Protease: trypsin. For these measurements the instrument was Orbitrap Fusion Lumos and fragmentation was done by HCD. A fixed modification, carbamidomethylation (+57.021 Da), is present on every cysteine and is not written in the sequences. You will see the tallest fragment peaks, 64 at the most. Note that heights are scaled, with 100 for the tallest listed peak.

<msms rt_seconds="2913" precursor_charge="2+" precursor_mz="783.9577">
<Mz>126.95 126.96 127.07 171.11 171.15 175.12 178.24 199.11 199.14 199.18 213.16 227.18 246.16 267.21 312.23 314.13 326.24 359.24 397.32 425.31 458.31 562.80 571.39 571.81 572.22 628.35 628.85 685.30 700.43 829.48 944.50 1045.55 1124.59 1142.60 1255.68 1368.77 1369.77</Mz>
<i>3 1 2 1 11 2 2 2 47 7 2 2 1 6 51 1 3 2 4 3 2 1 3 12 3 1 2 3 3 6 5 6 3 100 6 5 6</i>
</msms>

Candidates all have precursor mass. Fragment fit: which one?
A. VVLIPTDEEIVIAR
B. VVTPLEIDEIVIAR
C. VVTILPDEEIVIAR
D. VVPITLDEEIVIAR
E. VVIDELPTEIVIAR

VVLIPTDEEIVIAR, choice A.

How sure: secure
Peak labels: y10 (1142.60), b3 (312.23), b2 (199.14), y10++ (571.81), a2 (171.15), internal LI-CO (199.18), y11 (1255.68), y12 isotope (1369.77), y7 (829.48), y9 (1045.55), y8 (944.50), y12 (1368.77), a4 (397.32), b4 (425.31), y10-H2O (1124.59), y5 (571.39), internal PTDEEI (685.30), internal VLI (326.24), internal PTDEE (572.22), y6 (700.43), y1 (175.12), internal VL (213.16), y4 (458.31), internal PT (199.11), internal LI (227.18), y11++ isotope (628.85), y3 (359.24), internal PT-CO (171.11), y2 (246.16), internal PTD (314.13), y11++ (628.35), y10-H2O++ (562.80)